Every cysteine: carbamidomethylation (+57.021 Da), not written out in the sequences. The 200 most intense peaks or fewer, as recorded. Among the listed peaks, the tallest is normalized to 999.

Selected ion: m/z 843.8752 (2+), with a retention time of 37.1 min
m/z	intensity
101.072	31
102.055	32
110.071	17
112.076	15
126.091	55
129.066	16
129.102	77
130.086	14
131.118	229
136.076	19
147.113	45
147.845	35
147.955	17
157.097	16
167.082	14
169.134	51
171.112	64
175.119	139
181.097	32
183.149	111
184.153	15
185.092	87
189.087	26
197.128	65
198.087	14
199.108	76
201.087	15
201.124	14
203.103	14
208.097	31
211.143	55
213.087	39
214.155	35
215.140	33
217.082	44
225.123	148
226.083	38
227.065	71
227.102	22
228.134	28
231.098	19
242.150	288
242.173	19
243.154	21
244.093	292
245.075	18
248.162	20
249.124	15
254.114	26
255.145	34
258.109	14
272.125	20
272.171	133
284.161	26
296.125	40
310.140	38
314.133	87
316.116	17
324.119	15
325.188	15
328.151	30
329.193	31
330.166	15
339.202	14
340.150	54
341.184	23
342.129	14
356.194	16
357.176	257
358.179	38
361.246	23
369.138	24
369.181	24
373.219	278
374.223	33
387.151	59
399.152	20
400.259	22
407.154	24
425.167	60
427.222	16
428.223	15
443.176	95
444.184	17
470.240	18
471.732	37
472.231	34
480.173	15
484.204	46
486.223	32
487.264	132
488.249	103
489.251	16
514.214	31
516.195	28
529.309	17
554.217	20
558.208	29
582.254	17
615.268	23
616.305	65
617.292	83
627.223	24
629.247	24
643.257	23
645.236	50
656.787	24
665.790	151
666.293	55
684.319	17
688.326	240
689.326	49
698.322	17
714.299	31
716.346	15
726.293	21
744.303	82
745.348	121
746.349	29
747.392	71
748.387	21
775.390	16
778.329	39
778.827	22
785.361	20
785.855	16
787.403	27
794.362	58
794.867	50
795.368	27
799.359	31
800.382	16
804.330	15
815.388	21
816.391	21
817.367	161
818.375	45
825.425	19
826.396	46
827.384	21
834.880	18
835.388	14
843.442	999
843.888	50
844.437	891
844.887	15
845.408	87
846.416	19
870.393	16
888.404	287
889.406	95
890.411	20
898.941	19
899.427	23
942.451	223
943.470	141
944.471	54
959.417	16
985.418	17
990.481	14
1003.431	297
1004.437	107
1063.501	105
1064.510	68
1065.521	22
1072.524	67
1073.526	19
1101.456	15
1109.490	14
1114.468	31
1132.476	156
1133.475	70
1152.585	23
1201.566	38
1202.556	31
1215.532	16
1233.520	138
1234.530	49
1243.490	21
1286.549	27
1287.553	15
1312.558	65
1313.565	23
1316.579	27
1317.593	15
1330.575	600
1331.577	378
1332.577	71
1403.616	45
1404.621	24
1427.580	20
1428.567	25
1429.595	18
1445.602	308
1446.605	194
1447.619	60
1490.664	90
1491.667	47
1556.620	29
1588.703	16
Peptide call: IQDPTEDAEAEDTPR
Confidence: very high, 99%
Mods: none | Molecular formula: C68H107N19O31 | Mass error: -1.3 ppm | Matched intensity: 53% | Backbone bonds with an ion: 13 of 14 | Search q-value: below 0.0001 | Protein: Histone-lysine N-methyltransferase NSD2 (NSD2, O96028) | Residues: 532-546 | Organism: Homo sapiens | Measured neutral mass: 1685.736 Da | Order not shown by the fragments: I1-Q2
Fragment assignments:
y1 175.12
y2 272.17
y3 373.22
y4 488.25
y5 617.29
y6 688.33
y7 817.37
y8 888.40
y9 1003.43
y10 1132.48
y11 1233.52
y12 1330.58
y12(2+) 665.79
y13 1445.60
b2 242.15
b3 357.18
b6 684.32
y2-17 255.15
y3-17 356.19
y4-18 470.24
y9-18 985.42
y10-18 1114.47
y12-18 1312.56
y12-18(2+) 656.79
y13-18 1427.58
y13-17 1428.57
y13-18(2+) 714.30
y14-17 1556.62
y14-18(2+) 778.33
b2-17 225.12
b3-17 340.15
a2 214.16
internal-PT-28 171.11
internal-PT-18 181.10
internal-DP-28 185.09
internal-DT-28 189.09
internal-PT 199.11
internal-AE 201.09
internal-TE-28 203.10
internal-DP 213.09
internal-DT 217.08
internal-ED-18 227.07
internal-TE 231.10
internal-QD 244.09
internal-ED 245.08
internal-AEA-18 254.11
internal-AEA 272.13
internal-DPT-18 296.13
internal-PTE-18 310.14
internal-DPT 314.13
internal-EDA 316.12
internal-PTE 328.15
internal-DAEA 387.15
internal-DPTE 443.18
internal-PTEDA 514.21
internal-PTEDAE 643.26
immonium Q 101.07
immonium E 102.06
b2 13C 243.15
b3 13C 358.18
y3 13C 374.22
internal-DPTE 13C 444.18
y4 13C 489.25
y12(2+) 13C 666.29
y6 13C 689.33
y14-18(2+) 13C 778.83
y7 13C 818.38
y8 13C 889.41
y8 13C2 890.41
y9 13C 1004.44
y10 13C 1133.48
y11 13C 1234.53
y12-18 13C 1313.57
y12 13C 1331.58
y12 13C2 1332.58
y13 13C 1446.61
y13 13C2 1447.62

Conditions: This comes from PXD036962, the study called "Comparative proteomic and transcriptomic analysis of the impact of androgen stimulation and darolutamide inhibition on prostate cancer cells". The biological source of the sample is Homo sapiens. Recorded for this sample: strain: VCaP; material: prostate cancer cell line. Digestion was done with trypsin. Measured on Q Exactive Plus (HCD).